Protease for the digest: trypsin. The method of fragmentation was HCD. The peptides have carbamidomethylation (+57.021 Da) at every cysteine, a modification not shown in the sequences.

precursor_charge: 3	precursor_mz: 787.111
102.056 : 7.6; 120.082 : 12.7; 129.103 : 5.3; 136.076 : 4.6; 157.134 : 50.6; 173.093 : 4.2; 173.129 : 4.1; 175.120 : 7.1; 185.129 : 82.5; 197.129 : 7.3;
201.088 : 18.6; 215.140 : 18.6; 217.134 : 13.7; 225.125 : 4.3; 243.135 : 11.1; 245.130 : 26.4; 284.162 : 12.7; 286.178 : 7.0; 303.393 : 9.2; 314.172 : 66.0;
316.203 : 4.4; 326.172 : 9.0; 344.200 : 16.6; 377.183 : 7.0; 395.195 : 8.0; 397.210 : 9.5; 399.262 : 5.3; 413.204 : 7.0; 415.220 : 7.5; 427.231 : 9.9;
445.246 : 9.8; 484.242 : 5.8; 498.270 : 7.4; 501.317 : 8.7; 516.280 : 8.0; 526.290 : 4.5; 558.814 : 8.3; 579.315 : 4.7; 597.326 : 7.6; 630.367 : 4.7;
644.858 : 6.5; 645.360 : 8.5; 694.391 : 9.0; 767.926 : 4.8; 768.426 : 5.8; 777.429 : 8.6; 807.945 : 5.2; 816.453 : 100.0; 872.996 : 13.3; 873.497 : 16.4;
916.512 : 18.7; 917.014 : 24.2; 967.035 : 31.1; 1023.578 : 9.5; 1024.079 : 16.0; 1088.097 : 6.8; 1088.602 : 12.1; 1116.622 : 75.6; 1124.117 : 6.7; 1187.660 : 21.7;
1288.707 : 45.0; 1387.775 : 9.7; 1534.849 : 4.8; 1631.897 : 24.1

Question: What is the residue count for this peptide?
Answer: It has 22 residues.

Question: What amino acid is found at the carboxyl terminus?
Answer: Residue: arginine (R).

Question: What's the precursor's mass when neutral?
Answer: That works out to 2358.311 Da: (m/z − 1.00728) × 3.

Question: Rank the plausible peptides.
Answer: IAELTSLPFVTAPNKFEALAAR
Confidence: high

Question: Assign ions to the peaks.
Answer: Imm-E = 102.056, Imm-F = 120.082, a2 = 157.134, int. TA = 173.093, y1 = 175.120, b2 = 185.129, int. LT-H2O = 197.129, int. AE = 201.088, int. LT = 215.140, int. PF-CO = 217.134, int. EL-H2O = 225.125, int. EL = 243.135, int. PF = 245.130, a3 = 286.178, b3 = 314.172, int. PFV = 344.200, int. AELT = 415.220, int. SLPF = 445.246, y5 = 501.317, int. PFVTA = 516.280, y10++ = 558.814, b6-H2O = 597.326, y6 = 630.367, y12++ = 644.858, y12++ iso1 = 645.360, y13++ = 694.391, y14++ = 767.926, y14++ iso1 = 768.426, y7 = 777.429, y15-NH3++ = 807.945, y15++ = 816.453, y16++ = 872.996, y16++ iso1 = 873.497, y17++ = 916.512, y17++ iso1 = 917.014, y18++ = 967.035, y19++ = 1023.578, y19++ iso1 = 1024.079, y20++ = 1088.097, y20++ iso1 = 1088.602, y10 = 1116.622, y11 = 1187.660, y12 = 1288.707, y13 = 1387.775, y14 = 1534.849, y15 = 1631.897

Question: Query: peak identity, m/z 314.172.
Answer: For m/z 314.172, the assignment is b3: the first 3 residues (IAE), charge 1+.